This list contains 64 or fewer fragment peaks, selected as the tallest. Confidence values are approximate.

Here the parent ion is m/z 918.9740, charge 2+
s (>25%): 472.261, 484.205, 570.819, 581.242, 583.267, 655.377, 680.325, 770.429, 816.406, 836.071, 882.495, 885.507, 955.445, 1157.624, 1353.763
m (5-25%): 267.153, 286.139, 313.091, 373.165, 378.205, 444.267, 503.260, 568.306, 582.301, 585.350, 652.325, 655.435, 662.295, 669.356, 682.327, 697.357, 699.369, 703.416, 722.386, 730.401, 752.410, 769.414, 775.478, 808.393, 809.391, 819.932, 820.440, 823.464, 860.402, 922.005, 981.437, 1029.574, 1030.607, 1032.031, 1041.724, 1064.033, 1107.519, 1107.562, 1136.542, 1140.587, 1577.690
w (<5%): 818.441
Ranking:
- [Gln->pyro-Glu]-QSLGDPVQFINPSAVGPK [highly likely, 90%]
PTMs: cyclisation to pyroglutamate on the N-terminus; Calculated monoisotopic mass: 1835.9418 Da; Error: -4.5 ppm; Share of listed intensity explained: 45%; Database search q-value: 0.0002
Assigned peaks: 655.377 y7 | 769.414 y8 +N | 882.495 y9 +I | 1029.574 y10 +F | 1157.624 y11 +Q | 1353.763 y13 +PV | 819.932 y16^2 +LGD | 484.205 b5 | 680.325 b7 +PV | 808.393 b8 +Q | 955.445 b9 +F | 1140.587 y11-17 | 652.325 a7 | 286.139 int(LGD) | 503.260 int(QFIN)

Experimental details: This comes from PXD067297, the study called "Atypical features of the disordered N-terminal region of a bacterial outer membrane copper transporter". The sample derives from Caulobacter vibrioides NA1000. Sample details: strain: NA1000; medium: PYE. The protease used was trypsin. Which instrument? timsTOF Pro.